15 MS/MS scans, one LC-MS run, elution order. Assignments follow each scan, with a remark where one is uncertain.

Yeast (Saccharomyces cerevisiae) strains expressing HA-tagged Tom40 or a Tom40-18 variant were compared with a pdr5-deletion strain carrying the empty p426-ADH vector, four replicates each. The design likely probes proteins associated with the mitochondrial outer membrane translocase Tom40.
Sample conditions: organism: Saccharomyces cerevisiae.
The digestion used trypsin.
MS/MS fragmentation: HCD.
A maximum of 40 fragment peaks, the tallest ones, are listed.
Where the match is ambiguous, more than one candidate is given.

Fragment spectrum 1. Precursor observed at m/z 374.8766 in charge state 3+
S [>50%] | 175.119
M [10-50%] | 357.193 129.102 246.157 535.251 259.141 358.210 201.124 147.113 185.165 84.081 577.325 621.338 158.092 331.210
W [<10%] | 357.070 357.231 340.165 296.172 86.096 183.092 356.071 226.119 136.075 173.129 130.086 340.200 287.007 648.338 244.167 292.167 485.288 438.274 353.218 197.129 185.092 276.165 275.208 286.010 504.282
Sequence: KLQEDAYKK (confidence 90%)
Assignments: 147.113 y(1) +K; 275.208 y(2) +K; 438.274 y(3) +Y; 129.102 y(1)-H2O; 130.086 y(1)-NH3; 353.218 b(3)-NH3; 84.081 immonium K-NH3; 86.096 immonium L/I; 136.075 immonium Y

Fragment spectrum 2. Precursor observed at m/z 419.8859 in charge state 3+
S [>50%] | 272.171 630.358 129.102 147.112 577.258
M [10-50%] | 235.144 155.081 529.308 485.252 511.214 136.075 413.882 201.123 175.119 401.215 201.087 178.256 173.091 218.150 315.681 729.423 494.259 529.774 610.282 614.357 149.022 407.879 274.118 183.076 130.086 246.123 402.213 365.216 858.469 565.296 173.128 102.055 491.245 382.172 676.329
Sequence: QAAEEVTKEPR (confidence 99%)
Assignments: 175.119 y(1) +R; 272.171 y(2) +P; 401.215 y(3) +E; 529.308 y(4) +K; 630.358 y(5) +T; 315.681 y(5)^2; 729.423 y(6) +V; 365.216 y(6)^2; 858.469 y(7) +E; 494.259 y(8)^2 +E; 529.774 y(9)^2 +A; 565.296 y(10)^2 +A; 485.252 y(8)-H2O^2; 183.076 b(2)-NH3; 382.172 b(4)-H2O; 511.214 b(5)-H2O; 610.282 b(6)-H2O; 413.882 precursor-H2O^3; 173.091 int(AE-CO); 173.128 int(VT-CO); 201.087 int(AE); 201.123 int(VT); 102.055 immonium E

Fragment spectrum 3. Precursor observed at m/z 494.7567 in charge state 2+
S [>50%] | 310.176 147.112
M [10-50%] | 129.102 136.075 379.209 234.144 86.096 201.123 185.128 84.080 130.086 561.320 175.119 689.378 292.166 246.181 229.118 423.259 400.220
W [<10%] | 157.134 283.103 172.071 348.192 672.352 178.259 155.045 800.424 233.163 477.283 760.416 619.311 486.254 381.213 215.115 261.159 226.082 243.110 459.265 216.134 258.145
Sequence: GNQQSDIVK (confidence 99%)
Assignments: 147.112 y(1) +K; 246.181 y(2) +V; 561.320 y(5) +SDI; 689.378 y(6) +Q; 172.071 b(2) +GN; 129.102 y(1)-H2O; 130.086 y(1)-NH3; 672.352 y(6)-NH3; 800.424 y(7)-NH3; 400.220 y(7)-H2O^2; 155.045 b(2)-NH3; 283.103 b(3)-NH3; 84.080 immonium K-NH3; 86.096 immonium L/I

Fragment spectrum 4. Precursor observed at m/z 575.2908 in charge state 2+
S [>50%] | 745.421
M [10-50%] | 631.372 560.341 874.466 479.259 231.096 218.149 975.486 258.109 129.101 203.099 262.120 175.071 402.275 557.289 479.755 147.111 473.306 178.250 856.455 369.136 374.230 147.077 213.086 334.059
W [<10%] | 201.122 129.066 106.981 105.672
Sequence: SSTENASAAIAK (confidence 99%)
Assignments: 147.111 y(1) +K; 218.149 y(2) +A; 402.275 y(4) +AI; 473.306 y(5) +A; 560.341 y(6) +S; 631.372 y(7) +A; 745.421 y(8) +N; 874.466 y(9) +E; 175.071 b(2) +SS; 129.101 y(1)-H2O; 201.122 y(2)-NH3; 856.455 y(9)-H2O; 479.259 y(10)-H2O^2; 479.755 y(10)-NH3^2; 258.109 b(3)-H2O; 147.077 a(2); 213.086 int(TE-H2O); 231.096 int(TE)

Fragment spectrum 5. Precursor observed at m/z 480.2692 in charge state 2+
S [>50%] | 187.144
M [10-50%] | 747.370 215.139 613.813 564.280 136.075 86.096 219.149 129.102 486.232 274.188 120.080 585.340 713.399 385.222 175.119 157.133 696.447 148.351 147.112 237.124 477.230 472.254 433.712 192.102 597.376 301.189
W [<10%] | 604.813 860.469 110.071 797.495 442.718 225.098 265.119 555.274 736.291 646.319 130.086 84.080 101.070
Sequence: VFQLSHTK (confidence 99%)
Assignments: 147.112 y(1) +K; 385.222 y(3) +HT; 472.254 y(4) +S; 585.340 y(5) +L; 713.399 y(6) +Q; 860.469 y(7) +F; 129.102 y(1)-H2O; 130.086 y(1)-NH3; 219.149 a(2); 84.080 immonium K-NH3; 86.096 immonium L/I; 101.070 immonium Q; 110.071 immonium H; 120.080 immonium F

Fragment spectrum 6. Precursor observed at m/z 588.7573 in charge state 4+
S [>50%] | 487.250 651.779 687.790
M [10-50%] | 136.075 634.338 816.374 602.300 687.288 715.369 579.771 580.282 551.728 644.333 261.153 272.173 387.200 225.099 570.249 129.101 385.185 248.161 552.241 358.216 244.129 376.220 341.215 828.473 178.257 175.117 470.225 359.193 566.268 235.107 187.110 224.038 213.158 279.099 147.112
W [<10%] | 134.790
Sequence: SHGEVHYYEAEAYDVDPENK (confidence 90%)
Assignments: 147.112 y(1) +K; 261.153 y(2) +N; 487.250 y(4) +PE; 244.129 y(4)^2; 816.374 y(7) +DVD; 225.099 b(2) +SH; 551.728 b(9)^2; 651.779 b(11)^2 +AE; 687.288 b(12)^2 +A; 129.101 y(1)-H2O; 470.225 y(4)-NH3; 235.107 int(AY); 279.099 int(YD); 136.075 immonium Y; 687.790 b(12)^2 13C

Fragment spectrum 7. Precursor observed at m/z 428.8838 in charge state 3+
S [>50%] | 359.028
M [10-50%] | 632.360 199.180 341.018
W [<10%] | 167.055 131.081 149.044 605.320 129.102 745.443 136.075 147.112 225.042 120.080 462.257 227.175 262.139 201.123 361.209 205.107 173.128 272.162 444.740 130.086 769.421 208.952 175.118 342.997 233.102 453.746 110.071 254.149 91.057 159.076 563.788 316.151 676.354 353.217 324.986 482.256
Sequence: SAYGHTVQFFK (confidence 90%)
Assignments: 147.112 y(1) +K; 769.421 y(6); 453.746 y(7)^2 +H; 482.256 y(8)^2 +G; 563.788 y(9)^2 +Y; 159.076 b(2) +SA; 129.102 y(1)-H2O; 130.086 y(1)-NH3; 444.740 y(7)-H2O^2; 131.081 a(2); 110.071 immonium H; 120.080 immonium F; 136.075 immonium Y

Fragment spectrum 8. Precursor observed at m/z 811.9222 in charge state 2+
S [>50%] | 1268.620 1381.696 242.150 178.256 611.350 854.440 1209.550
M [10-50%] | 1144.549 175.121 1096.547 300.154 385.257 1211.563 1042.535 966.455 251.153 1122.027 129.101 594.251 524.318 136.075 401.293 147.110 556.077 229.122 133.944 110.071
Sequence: LQLGDEINEPEPIR (confidence 99%)
Assignments: 175.121 y(1) +R; 385.257 y(3) +PI; 611.350 y(5) +PE; 854.440 y(7) +NE; 1096.547 y(9) +EI; 1268.620 y(11) +GD; 1381.696 y(12) +L; 242.150 b(2) +LQ

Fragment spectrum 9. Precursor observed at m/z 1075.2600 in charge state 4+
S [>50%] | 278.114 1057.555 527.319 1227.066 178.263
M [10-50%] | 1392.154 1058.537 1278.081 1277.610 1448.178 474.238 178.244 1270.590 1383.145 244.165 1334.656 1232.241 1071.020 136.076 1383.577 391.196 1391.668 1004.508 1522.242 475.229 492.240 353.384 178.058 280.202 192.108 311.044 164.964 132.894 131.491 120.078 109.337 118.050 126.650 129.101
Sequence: YNLTISTSFDNFLDLTPSEEKESLC[+71.0371]REDAHEDPVSPK (confidence 90%)
Assignments: 244.165 y(2) +PK; 527.319 y(5) +PVS; 1227.066 y(21)^2; 1277.610 y(22)^2 +T; 1391.668 y(24)^2 +DL; 1448.178 y(25)^2 +L; 278.114 b(2) +YN; 391.196 b(3) +L; 492.240 b(4) +T; 129.101 y(1)-H2O; 1383.145 y(24)-NH3^2; 474.238 b(4)-H2O; 1071.020 precursor-NH3^4; 120.078 immonium F; 136.076 immonium Y

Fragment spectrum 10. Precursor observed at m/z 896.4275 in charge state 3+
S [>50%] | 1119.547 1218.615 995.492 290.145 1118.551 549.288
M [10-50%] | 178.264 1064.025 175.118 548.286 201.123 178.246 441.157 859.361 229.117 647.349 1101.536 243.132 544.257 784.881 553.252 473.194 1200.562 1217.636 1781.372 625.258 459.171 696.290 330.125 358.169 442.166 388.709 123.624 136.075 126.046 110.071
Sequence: (-17.03)-QGYTQHGGLRPFGVSFIYAGYDDR (confidence 90%)
Assignments: 175.118 y(1) +R; 290.145 y(2) +D; 625.258 y(5) +GYD; 696.290 y(6) +A; 859.361 y(7) +Y; 995.492 y(18)^2; 1064.025 y(19)^2 +H; 784.881 b(15)^2; 1119.547 y(20)-NH3^2; 110.071 immonium H; 136.075 immonium Y

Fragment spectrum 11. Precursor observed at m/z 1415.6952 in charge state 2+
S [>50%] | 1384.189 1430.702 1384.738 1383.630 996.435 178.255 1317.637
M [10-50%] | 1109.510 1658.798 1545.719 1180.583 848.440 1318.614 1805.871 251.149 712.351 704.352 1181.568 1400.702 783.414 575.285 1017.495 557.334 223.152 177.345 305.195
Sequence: HLNM(+15.99)TVAELFLDIHAIYEEQQGSR (confidence 90%)
Assignments: 575.285 y(5); 996.435 y(8) +YEE; 1109.510 y(9) +I; 1317.637 y(11) +HA; 1430.702 y(12) +I; 1545.719 y(13) +D; 1658.798 y(14) +L; 1805.871 y(15) +F; 251.149 b(2) +HL; 712.351 b(6); 1400.702 b(12); 223.152 a(2)

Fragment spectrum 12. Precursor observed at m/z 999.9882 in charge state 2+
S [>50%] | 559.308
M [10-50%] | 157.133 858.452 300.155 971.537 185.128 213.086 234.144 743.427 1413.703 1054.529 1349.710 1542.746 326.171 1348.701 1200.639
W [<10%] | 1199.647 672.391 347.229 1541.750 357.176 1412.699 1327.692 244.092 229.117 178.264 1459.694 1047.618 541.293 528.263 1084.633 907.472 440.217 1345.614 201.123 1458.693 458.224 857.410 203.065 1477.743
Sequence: SPSSVEPVADM(+15.99)LMGLFFR (confidence 30%) or SPSSVEPVADMLM(+15.99)GLFFR (confidence 30%)
The doubt is over which residue is modified.
Assignments (best match): 1412.699 y(12); 1541.750 y(13) +E; 458.224 b(5); 1348.701 y(12)-CH4SO; 1477.743 y(13)-CH4SO; 440.217 b(5)-H2O; 1349.710 y(12)-CH4SO 13C; 1413.703 y(12) 13C; 1542.746 y(13) 13C
Probably co-isolated: AIDSSQTAGYHVDLTIQDLLDAIPDISK [z=3] - 185.128 b(2); 234.144 y(2); 300.155 b(3); 347.229 y(3); 559.308 y(5); 672.391 y(6); 743.427 y(7); 858.452 y(8); 971.537 y(9); 1199.647 y(11); 1458.693 b(14)

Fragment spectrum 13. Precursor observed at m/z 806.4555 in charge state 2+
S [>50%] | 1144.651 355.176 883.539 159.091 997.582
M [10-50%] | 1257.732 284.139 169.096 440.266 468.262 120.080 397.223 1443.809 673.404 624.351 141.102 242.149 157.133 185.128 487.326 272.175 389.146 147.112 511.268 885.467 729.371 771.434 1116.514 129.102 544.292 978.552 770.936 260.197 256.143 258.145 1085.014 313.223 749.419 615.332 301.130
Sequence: APWIFNPIWNIIK (confidence 99%)
Assignments: 147.112 y(1) +K; 260.197 y(2) +I; 487.326 y(4) +NI; 673.404 y(5) +W; 883.539 y(7) +PI; 997.582 y(8) +N; 1144.651 y(9) +F; 1257.732 y(10) +I; 1443.809 y(11) +W; 770.936 y(12)^2 +P; 169.096 b(2) +AP; 355.176 b(3) +W; 468.262 b(4) +I; 615.332 b(5) +F; 729.371 b(6) +N; 129.102 y(1)-H2O; 141.102 a(2); 440.266 a(4); 256.143 int(PW-CO); 284.139 int(PW); 301.130 int(WN); 397.223 int(PWI); 511.268 int(NPIW); 544.292 int(PWIF); 624.351 int(PIWNI); 120.080 immonium F; 159.091 immonium W; 771.434 y(12)^2 13C

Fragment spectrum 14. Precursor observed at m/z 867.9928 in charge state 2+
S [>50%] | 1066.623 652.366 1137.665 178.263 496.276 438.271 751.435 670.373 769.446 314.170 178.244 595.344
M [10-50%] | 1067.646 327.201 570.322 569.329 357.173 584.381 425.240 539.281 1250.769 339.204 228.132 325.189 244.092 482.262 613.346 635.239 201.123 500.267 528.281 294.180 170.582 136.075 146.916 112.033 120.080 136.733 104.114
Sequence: GGIEGALAGFAISAIIFK (confidence 90%)
Assignments: 294.180 y(2) +FK; 1066.623 y(10); 1137.665 y(11) +A; 569.329 y(11)^2; 1250.769 y(12) +L; 228.132 b(3) +GGI; 357.173 b(4) +E; 120.080 immonium F

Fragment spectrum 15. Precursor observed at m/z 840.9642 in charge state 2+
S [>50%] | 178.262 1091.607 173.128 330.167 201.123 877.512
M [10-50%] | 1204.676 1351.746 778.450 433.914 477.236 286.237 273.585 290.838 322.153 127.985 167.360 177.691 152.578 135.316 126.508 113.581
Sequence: SLEFIDVVNSLLGFK (confidence 90%)
Assignments: 778.450 y(7); 877.512 y(8) +V; 1091.607 y(10) +DV; 1204.676 y(11) +I; 1351.746 y(12) +F; 201.123 b(2) +SL; 330.167 b(3) +E; 477.236 b(4) +F; 173.128 a(2)